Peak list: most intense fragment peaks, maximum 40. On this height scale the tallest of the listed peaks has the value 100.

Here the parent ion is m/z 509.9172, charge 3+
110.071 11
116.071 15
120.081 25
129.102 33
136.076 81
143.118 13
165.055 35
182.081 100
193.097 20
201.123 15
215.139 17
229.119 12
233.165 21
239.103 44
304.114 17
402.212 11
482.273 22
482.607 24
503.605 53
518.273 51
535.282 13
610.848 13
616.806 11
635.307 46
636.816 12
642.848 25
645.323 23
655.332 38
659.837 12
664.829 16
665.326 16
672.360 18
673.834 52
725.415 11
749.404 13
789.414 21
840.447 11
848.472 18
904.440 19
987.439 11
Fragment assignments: y1 at 182.081, imm. Y at 136.076, b12++ at 673.834, b4 at 518.273, y2 at 239.103, b5 at 655.332, b2-NH3++ at 120.081, b11++ at 645.323, b12-NH3++ at 665.326, b12-H2O++ at 664.829, b9++ at 535.282, b11-NH3++ at 636.816, imm. H at 110.071
Leading candidate: RVFDHKQGTYGGY
Estimated probability: 99%
Lower-ranked matches: none
Mods: none
Chemical formula: C69H98N20O20
Theoretical neutral mass: 1526.7266 Da
Precursor error: +2.1 ppm
Matched intensity: 47%
Neutral mass: 1526.730 Da

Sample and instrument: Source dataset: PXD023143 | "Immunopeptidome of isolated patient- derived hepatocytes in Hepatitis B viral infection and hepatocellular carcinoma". Biological source: Homo sapiens. Recorded for this sample: extract: HLA-I bound peptides (immunoprecipitation). No enzymatic digestion preceded the measurement of these peptides. Run on Orbitrap Fusion Lumos, fragmented with HCD.